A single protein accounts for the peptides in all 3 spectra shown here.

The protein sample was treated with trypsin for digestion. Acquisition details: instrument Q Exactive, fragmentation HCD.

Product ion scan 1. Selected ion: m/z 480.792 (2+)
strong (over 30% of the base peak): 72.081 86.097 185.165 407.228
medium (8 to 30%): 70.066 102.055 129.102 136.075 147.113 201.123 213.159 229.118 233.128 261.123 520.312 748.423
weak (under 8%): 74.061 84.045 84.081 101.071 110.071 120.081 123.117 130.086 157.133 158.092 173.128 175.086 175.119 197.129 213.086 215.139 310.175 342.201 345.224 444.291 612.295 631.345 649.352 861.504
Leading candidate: VLVEIPYK (prob. 99%)
Marked peaks: 70.066 [imm(P)]; 72.081 [imm(V)]; 84.045 [imm(E-H2O)]; 84.081 [imm(K-NH3)]; 86.097 [imm(L/I)]; 102.055 [imm(E)]; 129.102 [y1-H2O]; 130.086 [y1-NH3]; 136.075 [imm(Y)]; 147.113 [y1]; 185.165 [a2]; 201.123 [internal VE-CO]; 213.159 [b2]; 229.118 [internal VE]; 233.128 [internal PY-CO]; 261.123 [internal PY]; 310.175 [y2]; 342.201 [internal LVE]; 407.228 [y3]; 520.312 [y4]; 631.345 [y5-H2O]; 649.352 [y5]; 748.423 [y6]; 861.504 [y7]

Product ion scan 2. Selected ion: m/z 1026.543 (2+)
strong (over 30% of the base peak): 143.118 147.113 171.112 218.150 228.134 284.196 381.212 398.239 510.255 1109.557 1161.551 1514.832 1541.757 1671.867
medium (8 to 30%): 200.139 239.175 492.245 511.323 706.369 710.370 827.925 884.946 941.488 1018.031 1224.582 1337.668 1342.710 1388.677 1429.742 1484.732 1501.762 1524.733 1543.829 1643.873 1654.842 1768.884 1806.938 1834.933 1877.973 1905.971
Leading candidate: AVINLGFIDRNESIEYAK (prob. 99%)
Marked peaks: 143.118 [a2]; 147.113 [y1]; 171.112 [b2]; 200.139 [y2-H2O]; 218.150 [y2]; 228.134 [internal IN]; 284.196 [b3]; 381.212 [y3]; 398.239 [b4]; 492.245 [y4-H2O]; 510.255 [y4]; 511.323 [b5]; 706.369 [b13-H2O++]; 710.370 [y6]; 827.925 [y14++]; 884.946 [y15++]; 941.488 [y16++]; 1018.031 [precursor-NH3++]; 1109.557 [y9]; 1224.582 [y10]; 1337.668 [y11]; 1342.710 [b12]; 1429.742 [b13]; 1484.732 [y12]; 1524.733 [y13-NH3]; 1541.757 [y13]; 1643.873 [a15]; 1654.842 [y14]; 1671.867 [b15]; 1768.884 [y15]; 1806.938 [a16]; 1834.933 [b16]; 1877.973 [a17]; 1905.971 [b17]

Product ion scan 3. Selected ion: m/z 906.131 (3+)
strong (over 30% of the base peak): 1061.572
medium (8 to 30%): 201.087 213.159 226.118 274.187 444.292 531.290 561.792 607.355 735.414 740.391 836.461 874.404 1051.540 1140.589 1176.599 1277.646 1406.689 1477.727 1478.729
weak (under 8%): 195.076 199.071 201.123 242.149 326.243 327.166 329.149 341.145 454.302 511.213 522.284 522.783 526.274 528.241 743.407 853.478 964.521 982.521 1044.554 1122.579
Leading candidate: IVLQGNDIESAVAETDPQTQYGIVR (prob. 99%)
Marked peaks: 201.087 [internal AE]; 213.159 [b2]; 226.118 [internal PQ]; 242.149 [internal LQ]; 274.187 [y2]; 326.243 [b3]; 327.166 [internal PQT]; 341.145 [internal DPQ]; 444.292 [y4]; 454.302 [b4]; 522.284 [y9-H2O++]; 522.783 [y9-H2O++ isotope]; 531.290 [y9++]; 607.355 [y5]; 735.414 [y6]; 740.391 [b7]; 836.461 [y7]; 853.478 [b8]; 964.521 [y8]; 982.521 [b9]; 1044.554 [y9-NH3]; 1051.540 [b10-H2O]; 1061.572 [y9]; 1122.579 [b11-H2O]; 1140.589 [b11]; 1176.599 [y10]; 1277.646 [y11]; 1406.689 [y12]; 1477.727 [y13]; 1478.729 [y13 isotope]

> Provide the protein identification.
Protein translocase subunit SecD (secD, A3DDV9, Acetivibrio thermocellus).

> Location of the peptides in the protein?
VLVEIPYK (100-107), IVLQGNDIESAVAETDPQTQYGIVR (151-175), AVINLGFIDRNESIEYAK (222-239).

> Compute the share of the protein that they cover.
51 out of 445 residues (11%).